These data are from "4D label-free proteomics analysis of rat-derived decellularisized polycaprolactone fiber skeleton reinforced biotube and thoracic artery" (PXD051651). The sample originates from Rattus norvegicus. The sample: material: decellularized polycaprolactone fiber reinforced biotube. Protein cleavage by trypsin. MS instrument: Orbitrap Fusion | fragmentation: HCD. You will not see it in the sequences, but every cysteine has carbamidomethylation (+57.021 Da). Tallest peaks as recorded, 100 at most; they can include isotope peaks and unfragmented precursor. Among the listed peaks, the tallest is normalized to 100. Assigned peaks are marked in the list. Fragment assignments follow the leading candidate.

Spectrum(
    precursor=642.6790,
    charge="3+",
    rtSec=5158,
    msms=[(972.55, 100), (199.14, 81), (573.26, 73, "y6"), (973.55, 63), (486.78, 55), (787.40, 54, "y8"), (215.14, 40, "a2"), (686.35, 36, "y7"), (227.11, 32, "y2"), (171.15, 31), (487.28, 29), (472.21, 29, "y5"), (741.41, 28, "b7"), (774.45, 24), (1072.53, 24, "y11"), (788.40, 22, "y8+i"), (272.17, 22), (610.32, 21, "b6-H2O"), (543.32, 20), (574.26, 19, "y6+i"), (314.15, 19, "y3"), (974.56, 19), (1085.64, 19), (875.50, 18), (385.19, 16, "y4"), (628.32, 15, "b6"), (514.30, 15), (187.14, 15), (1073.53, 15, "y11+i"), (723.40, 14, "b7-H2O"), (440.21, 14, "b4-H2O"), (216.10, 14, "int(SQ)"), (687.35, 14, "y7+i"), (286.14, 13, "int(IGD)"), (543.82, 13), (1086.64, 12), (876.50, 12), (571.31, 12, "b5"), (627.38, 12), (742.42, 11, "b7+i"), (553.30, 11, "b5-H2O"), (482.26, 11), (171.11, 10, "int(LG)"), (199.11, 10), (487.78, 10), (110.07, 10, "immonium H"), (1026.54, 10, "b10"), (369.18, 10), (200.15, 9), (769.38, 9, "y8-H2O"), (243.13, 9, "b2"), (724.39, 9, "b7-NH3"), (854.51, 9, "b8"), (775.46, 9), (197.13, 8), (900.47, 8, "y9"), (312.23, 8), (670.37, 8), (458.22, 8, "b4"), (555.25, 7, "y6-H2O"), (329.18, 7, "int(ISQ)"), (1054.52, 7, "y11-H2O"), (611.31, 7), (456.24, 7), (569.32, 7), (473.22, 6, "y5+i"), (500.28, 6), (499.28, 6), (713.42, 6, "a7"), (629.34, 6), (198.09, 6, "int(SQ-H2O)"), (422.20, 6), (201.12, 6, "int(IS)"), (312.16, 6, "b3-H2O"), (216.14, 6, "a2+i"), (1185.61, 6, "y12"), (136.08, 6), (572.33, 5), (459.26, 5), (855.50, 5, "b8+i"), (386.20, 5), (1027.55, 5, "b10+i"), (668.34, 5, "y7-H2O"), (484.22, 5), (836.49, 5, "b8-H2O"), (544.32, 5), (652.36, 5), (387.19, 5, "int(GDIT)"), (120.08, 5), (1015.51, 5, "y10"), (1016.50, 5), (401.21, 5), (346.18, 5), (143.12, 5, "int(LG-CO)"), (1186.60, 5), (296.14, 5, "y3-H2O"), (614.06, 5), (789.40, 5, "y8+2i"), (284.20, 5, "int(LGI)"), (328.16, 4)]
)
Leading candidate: EISQLGIIGDITLTSASHA
Chance of being right: 0.99
Other candidates: none close
Mass error: +2.4 ppm
Cleavages seen: 15 of 18
Cleavage: one end was not made by the enzyme
Residues the ladder does not order: E1-I2, S3-Q4, H18-A19